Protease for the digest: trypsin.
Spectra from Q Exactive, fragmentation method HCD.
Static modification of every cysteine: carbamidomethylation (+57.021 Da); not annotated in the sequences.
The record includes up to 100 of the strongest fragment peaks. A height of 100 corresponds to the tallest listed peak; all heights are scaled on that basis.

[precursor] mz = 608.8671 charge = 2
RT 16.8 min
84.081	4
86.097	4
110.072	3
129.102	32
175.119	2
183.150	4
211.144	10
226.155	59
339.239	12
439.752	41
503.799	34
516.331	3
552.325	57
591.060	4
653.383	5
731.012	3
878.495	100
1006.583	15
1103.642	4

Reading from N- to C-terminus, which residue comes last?
Arginine [R].

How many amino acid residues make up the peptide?
Residues: 9.

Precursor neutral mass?
1215.720 Da, calculated as (m/z − 1.00728) × 2.

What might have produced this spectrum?
#1 IPKPQHK(+114.04)VR, 0.99

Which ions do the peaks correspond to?
878.495 (y6), 226.155 (internal PK), 552.325 (y8²⁺), 439.752 (y6²⁺), 503.799 (y7²⁺), 1006.583 (y7), 339.239 (b3), 211.144 (b2), 653.383 (y4), 84.081 (K-NH3 immonium), 86.097 (L/I immonium), 183.150 (a2), 1103.642 (y8), 110.072 (H immonium), 175.119 (y1)

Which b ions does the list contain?
b2 and b3.